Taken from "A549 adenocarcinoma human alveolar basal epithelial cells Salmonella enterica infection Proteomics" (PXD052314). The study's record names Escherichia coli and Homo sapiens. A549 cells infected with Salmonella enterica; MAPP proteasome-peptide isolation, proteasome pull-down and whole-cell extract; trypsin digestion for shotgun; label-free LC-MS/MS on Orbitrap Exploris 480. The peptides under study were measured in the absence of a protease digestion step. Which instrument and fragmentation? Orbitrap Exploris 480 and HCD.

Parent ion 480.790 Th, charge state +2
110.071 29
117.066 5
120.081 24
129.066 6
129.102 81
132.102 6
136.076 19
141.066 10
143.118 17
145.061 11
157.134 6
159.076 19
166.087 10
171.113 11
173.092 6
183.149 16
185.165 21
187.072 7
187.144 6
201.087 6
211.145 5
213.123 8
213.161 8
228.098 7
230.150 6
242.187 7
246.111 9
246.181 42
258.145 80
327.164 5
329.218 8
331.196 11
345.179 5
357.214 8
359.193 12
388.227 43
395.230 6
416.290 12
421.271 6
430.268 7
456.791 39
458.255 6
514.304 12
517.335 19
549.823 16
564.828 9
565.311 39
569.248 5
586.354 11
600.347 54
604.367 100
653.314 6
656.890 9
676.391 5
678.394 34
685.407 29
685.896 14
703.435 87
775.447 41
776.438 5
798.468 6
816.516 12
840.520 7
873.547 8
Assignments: 246.181: y2 +KV, 416.290: y4 +GL, 517.335: y5 +T, 604.367: y6 +S, 703.435: y7 +V, 816.516: y8 +L, 873.547: y9 +G, 145.061: b2 +SG, 258.145: b3 +L, 357.214: b4 +V, 586.354: y6-H2O, 117.066: a2, 230.150: a3, 329.218: a4, 228.098: internal STG-H2O, 246.111: internal STG, 345.179: internal VSTG, 359.193: internal STGL
What it could be: {"SGLVSTGLKV": "near certain, 99%"}
Chemical formula: C42H77N11O14 | Calculated monoisotopic mass: 959.5651 Da | Intensity explained: 37% | Cleavages seen: 7 of 9 | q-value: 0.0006 | Source protein: Elongation factor 2 (EEF2, P13639) | Protein positions: 418-427 | Precursor neutral mass: 959.565 Da | Residues the ladder does not order: G7-L8, K9-V10